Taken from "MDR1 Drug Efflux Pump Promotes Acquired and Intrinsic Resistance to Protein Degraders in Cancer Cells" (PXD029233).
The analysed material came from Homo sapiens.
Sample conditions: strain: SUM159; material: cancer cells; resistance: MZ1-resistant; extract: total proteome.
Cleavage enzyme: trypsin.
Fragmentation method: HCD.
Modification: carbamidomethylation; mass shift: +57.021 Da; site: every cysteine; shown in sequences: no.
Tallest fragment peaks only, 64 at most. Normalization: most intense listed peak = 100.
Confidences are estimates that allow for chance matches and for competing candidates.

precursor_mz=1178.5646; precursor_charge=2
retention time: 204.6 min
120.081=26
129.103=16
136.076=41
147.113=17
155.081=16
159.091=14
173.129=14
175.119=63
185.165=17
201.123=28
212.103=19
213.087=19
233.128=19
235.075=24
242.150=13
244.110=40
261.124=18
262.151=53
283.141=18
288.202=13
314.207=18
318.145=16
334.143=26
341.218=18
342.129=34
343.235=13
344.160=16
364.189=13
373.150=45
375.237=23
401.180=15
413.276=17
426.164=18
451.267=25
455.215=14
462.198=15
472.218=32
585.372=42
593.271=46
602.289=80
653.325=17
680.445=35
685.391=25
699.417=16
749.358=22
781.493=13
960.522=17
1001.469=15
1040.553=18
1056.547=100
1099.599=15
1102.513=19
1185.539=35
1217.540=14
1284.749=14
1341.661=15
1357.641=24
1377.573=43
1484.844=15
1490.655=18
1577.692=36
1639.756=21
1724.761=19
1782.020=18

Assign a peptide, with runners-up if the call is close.
- GWEVVESDLYAM[+15.9949]NFNPIISR - 95%

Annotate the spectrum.
y1 175.119
y2 262.151
y3 375.237
y5 585.372
y6 699.417
y8 960.522
y11 1341.661
b2 244.110
b3 373.150
b4 472.218
int. IIS 314.207
imm F 120.081
imm Y 136.076
imm W 159.091
Likely interfering peptide: VLGPYTFSICDTSNFSDYIR/2 at m/z 1178.05, with y2 288.202, y3 451.267, y5 653.325, y8 1001.469, y9 1102.513, y10 1217.540, y11 1377.573, y12 1490.655, y13 1577.692, y14 1724.761